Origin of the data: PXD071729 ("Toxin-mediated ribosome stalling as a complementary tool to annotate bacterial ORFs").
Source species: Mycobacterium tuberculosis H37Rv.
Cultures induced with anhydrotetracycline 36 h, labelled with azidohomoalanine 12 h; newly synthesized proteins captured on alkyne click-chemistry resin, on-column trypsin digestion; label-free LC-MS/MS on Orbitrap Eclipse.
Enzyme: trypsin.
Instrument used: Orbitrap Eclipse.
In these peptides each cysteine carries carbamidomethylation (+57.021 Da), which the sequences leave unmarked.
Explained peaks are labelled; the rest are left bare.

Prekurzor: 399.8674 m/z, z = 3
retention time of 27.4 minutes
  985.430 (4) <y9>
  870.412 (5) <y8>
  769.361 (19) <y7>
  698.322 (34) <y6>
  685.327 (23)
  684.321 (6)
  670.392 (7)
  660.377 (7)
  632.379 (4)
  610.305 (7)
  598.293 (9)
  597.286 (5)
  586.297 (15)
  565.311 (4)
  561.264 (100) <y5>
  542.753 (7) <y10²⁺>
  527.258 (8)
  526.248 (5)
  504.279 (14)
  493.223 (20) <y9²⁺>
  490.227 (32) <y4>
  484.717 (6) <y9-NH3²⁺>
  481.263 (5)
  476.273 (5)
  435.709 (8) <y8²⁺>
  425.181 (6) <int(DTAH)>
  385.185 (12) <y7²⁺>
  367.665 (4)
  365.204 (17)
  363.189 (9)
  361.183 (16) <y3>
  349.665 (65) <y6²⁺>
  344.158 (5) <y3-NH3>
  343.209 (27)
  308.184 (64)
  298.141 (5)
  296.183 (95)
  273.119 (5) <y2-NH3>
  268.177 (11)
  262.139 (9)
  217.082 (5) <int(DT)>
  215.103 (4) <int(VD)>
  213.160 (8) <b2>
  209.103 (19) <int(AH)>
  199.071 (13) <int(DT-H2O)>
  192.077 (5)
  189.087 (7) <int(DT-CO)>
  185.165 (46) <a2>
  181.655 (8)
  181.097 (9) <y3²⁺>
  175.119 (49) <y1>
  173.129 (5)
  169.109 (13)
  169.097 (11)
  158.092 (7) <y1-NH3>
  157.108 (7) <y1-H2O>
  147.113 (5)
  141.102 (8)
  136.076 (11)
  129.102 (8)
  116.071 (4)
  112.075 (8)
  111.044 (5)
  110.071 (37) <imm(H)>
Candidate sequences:
1. LVDTAHAEADR (almost certain, 99%)
Modifications: none
Formula: C49H80N16O19
Mass error: +1.5 ppm
Intensity explained: 55%
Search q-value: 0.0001
Order not fixed by the main ion series: A9-D10
Probably co-isolated: LSAYTDK (2+, m/z 399.21): y1 147.113, y2 262.139, y3 363.189, y4 526.248, y5 597.286, y6 684.321